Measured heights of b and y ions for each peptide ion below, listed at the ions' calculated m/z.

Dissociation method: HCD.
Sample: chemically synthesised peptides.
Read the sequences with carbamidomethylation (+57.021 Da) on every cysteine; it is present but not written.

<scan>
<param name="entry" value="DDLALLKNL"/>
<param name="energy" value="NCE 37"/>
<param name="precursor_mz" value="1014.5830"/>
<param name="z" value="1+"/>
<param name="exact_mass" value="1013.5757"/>
<m_z>132.102 231.061 246.145 344.145 374.240 415.182 487.324 528.266 641.350 883.488</m_z>
<relInt>1 12 4 100 10 67 2 10 1 1</relInt>
<label>"y1" "b2" "y2" "b3" "y3" "b4" "y4" "b5" "b6" "b8"</label>
</scan>

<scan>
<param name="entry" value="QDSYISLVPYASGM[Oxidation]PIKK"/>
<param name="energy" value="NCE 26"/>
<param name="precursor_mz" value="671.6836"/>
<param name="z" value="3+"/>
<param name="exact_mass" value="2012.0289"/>
<m_z>147.113 244.093 275.208 331.125 388.720 424.239 485.345 494.188 505.771 554.297 603.831 607.272 660.373 689.401 694.304 703.889 760.431 776.433 807.388 841.963 847.471 885.479 906.457 942.992 1010.534 1107.587 1206.655</m_z>
<relInt>2 7 2 3 1 2 3 2 1 100 14 2 7 4 4 41 22 10 9 4 12 9 5 4 7 51 2</relInt>
<label>"y1" "b2" "y2" "b3" "y7^2" "y8^2" "y4" "b4" "y9^2" "y10^2" "y11^2" "b5" "y12^2" "y6" "b6" "y13^2" "y14^2" "y7" "b7" "y15^2" "y8" "y16^2" "b8" "y17^2" "y9" "y10" "y11"</label>
</scan>

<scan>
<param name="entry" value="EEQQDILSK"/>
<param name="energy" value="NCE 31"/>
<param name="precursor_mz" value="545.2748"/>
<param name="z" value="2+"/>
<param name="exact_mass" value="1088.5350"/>
<m_z>147.113 234.145 259.092 347.229 387.151 416.232 460.313 575.340 703.398 743.321 831.457 960.500</m_z>
<relInt>26 100 11 74 2 7 27 57 55 1 30 3</relInt>
<label>"y1" "y2" "b2" "y3" "b3" "y7^2" "y4" "y5" "y6" "b6" "y7" "y8"</label>
</scan>

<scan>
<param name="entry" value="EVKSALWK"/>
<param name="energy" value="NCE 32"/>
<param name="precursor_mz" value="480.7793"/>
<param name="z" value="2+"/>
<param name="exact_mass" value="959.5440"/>
<m_z>147.113 229.118 258.145 333.192 366.724 416.258 444.245 446.276 515.282 517.313 604.345 628.366 732.440 814.446 831.509</m_z>
<relInt>100 8 1 77 30 13 3 14 6 15 72 12 47 6 2</relInt>
<label>"y1" "b2" "b5^2" "y2" "y6^2" "y7^2" "b4" "y3" "b5" "y4" "y5" "b6" "y6" "b7" "y7"</label>
</scan>

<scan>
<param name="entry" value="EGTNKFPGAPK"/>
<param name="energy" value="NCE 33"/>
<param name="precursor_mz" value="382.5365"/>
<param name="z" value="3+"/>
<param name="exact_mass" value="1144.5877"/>
<m_z>122.586 147.113 187.071 235.142 244.166 288.119 315.203 372.224 372.724 402.162 429.745 469.277 480.269 508.780 530.257 616.345 677.325 744.440 858.483</m_z>
<relInt>1 17 1 25 100 1 10 28 1 1 1 55 1 2 1 5 1 1 1</relInt>
<label>"y2^2" "y1" "b2" "y5^2" "y2" "b3" "y3" "y4" "y7^2" "b4" "y8^2" "y5" "y9^2" "y10^2" "b5" "y6" "b6" "y7" "y8"</label>
</scan>

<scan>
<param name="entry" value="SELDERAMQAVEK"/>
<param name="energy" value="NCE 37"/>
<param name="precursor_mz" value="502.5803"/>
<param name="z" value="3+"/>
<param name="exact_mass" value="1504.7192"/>
<m_z>147.113 217.082 276.155 330.166 375.224 446.261 466.753 531.274 574.320 588.788 645.330 705.360 709.851 730.337 776.397 801.374 1176.568</m_z>
<relInt>71 100 54 3 18 16 12 78 5 31 42 5 6 2 6 1 2</relInt>
<label>"y1" "b2" "y2" "b3" "y3" "y4" "y8^2" "y9^2" "y5" "y10^2" "y11^2" "y6" "y12^2" "b6" "y7" "b7" "y10"</label>
</scan>

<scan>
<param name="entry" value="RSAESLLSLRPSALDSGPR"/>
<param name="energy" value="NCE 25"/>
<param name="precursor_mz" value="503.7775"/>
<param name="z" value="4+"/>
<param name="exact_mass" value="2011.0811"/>
<m_z>175.119 208.616 266.130 272.172 315.178 322.672 329.193 358.190 379.214 416.225 422.730 444.220 450.233 456.925 528.283 531.252 557.322 584.825 619.334 628.341 644.336 649.365 684.883 741.425 757.420 784.941 798.939 844.452 899.458</m_z>
<relInt>1 2 2 1 1 5 5 1 2 19 2 6 1 4 3 50 3 14 8 100 54 3 93 9 4 1 5 1 1</relInt>
<label>"y1" "y4^2" "y5^2" "y2" "b3" "y6^2" "y3" "y7^2" "b7^2" "y4" "b8^2" "b4" "y9^2" "y13^3" "y10^2" "y5" "b10^2" "y11^2" "y18^3" "y12^2" "y6" "b12^2" "y13^2" "y14^2" "b7" "y15^2" "b15^2" "b8" "y9"</label>
</scan>

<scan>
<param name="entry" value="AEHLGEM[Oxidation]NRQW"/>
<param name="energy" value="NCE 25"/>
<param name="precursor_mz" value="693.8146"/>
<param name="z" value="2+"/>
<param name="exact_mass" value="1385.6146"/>
<m_z>201.087 205.097 333.156 338.146 451.230 489.257 508.251 525.245 527.740 591.770 593.775 603.300 637.294 658.296 750.335 784.329 879.378 898.372 936.399 1049.483 1054.474 1186.542</m_z>
<relInt>2 1 2 51 37 3 6 2 3 32 100 4 9 7 7 3 7 2 68 30 3 3</relInt>
<label>"b2" "y1" "y2" "b3" "b4" "y3" "b5" "y8^2" "b9^2" "b10^2" "y9^2" "y4" "b6" "y10^2" "y5" "b7" "y6" "b8" "y7" "y8" "b9" "y9"</label>
</scan>

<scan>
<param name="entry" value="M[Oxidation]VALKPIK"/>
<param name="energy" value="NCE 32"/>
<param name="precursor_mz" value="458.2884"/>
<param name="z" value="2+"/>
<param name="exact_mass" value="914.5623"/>
<m_z>147.113 247.111 260.197 318.148 335.237 357.250 384.771 431.232 485.345 598.429 669.466 768.534</m_z>
<relInt>41 33 5 27 5 100 4 5 19 19 99 16</relInt>
<label>"y1" "b2" "y2" "b3" "y6^2" "y3" "y7^2" "b4" "y4" "y5" "y6" "y7"</label>
</scan>

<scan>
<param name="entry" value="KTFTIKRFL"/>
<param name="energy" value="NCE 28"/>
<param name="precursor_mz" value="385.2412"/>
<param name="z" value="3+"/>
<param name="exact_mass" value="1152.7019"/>
<m_z>132.102 230.150 279.170 282.187 338.729 377.218 389.253 435.271 438.277 462.787 478.266 511.811 513.311 563.366 676.450 777.498 924.567</m_z>
<relInt>3 1 2 4 6 2 29 23 1 31 5 2 100 73 28 52 2</relInt>
<label>"y1" "b2" "y2" "y4^2" "y5^2" "b3" "y6^2" "y3" "b7^2" "y7^2" "b4" "b8^2" "y8^2" "y4" "y5" "y6" "y7"</label>
</scan>

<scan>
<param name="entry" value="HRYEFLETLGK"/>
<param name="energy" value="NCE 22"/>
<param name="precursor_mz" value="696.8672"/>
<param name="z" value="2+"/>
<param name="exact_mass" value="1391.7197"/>
<m_z>147.113 204.134 294.167 317.218 418.266 488.238 538.762 547.309 595.304 623.814 733.342 807.461 846.426 975.468 1076.516 1099.567 1189.600 1246.621</m_z>
<relInt>26 100 20 24 54 7 53 17 25 69 11 18 10 49 32 14 79 24</relInt>
<label>"y1" "y2" "b2" "y3" "y4" "b7^2" "b8^2" "y5" "b9^2" "b10^2" "b5" "y7" "b6" "b7" "b8" "y9" "b9" "b10"</label>
</scan>

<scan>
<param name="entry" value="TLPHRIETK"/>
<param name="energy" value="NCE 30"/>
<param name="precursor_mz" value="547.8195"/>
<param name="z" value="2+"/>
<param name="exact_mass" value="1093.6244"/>
<m_z>147.113 215.139 248.160 440.754 783.447 847.478 880.500</m_z>
<relInt>8 10 11 100 5 6 41</relInt>
<label>"y1" "b2" "y2" "y7^2" "y6" "b7" "y7"</label>
</scan>